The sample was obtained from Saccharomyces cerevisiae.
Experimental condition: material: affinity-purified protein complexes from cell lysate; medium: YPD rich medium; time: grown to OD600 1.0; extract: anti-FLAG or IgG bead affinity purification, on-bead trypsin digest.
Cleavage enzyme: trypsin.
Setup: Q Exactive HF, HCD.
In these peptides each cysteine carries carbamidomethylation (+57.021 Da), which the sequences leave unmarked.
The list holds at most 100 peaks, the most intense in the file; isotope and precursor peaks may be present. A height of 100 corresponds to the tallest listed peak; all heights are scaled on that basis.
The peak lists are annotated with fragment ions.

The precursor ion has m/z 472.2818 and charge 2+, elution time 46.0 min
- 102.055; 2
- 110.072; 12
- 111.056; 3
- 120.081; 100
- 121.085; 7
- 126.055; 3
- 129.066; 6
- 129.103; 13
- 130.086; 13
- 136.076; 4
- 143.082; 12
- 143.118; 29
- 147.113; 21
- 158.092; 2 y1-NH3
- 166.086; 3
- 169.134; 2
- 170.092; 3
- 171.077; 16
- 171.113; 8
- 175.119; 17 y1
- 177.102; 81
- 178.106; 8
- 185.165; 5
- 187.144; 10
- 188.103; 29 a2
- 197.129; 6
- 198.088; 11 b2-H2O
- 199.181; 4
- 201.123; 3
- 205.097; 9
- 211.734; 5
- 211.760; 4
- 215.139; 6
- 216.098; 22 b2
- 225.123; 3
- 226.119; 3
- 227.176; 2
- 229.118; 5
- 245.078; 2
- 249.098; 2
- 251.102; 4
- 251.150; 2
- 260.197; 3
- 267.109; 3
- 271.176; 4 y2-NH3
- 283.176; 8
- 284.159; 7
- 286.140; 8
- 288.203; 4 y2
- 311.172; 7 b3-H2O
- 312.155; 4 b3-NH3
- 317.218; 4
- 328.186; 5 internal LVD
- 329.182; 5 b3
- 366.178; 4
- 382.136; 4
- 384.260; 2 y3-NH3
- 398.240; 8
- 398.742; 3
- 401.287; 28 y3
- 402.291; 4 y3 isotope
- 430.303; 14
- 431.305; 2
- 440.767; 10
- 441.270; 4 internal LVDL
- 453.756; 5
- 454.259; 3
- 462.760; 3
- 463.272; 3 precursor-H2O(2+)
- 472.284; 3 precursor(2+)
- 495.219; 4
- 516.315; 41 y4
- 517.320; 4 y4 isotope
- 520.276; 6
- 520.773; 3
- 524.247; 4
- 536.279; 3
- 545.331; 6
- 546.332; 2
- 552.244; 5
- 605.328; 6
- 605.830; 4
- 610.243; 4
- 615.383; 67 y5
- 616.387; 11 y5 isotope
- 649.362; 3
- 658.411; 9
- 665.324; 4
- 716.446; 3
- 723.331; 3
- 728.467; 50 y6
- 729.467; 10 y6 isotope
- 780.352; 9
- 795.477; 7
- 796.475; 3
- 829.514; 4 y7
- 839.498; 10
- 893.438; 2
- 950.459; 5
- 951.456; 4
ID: NTLVDLLR (prob. 99%)
Calculated monoisotopic mass: 942.5498 Da
Bond coverage: 7 of 7
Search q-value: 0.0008
Source protein: Threonine--tRNA ligase, cytoplasmic (THS1, P04801)
Position in protein: 361-368
Taxon: Saccharomyces cerevisiae
Peptide ends: one end was not made by the enzyme
Residues whose order the peaks leave open: none